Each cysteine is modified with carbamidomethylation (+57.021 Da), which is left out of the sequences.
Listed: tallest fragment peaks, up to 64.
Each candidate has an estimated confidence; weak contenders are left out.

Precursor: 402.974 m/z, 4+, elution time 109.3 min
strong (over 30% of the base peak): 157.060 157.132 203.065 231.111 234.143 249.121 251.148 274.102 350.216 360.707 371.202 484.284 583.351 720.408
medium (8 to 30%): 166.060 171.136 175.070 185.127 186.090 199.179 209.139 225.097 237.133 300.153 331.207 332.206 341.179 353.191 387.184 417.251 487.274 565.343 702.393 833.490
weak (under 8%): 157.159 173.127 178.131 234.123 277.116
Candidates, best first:
1. EFISDAIIHVLHSK (99%)
PTMs: none | Molecular formula: C74H117N19O21 | Calculated monoisotopic mass: 1607.8671 Da | Matched intensity: 51% | Bonds covered: 7 of 13 | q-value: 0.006 | Observed mass: 1607.867 Da | Order not fixed by the main ion series: E1-F2, I3-I7, S13-K14
Annotated peaks:
234.143 → y2
249.121 → a2
274.102 → int(SDA)
277.116 → b2
300.153 → int(DAI)
350.216 → int(IHV)
353.191 → y3-H2O
360.707 → y6 2+
371.202 → y3
387.184 → int(ISDA)
417.251 → y7 2+
484.284 → y4
487.274 → int(HVLH)
565.343 → y5-H2O
583.351 → y5
702.393 → y6-H2O
720.408 → y6
833.490 → y7

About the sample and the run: The protease here was trypsin. Acquisition was done on Q Exactive.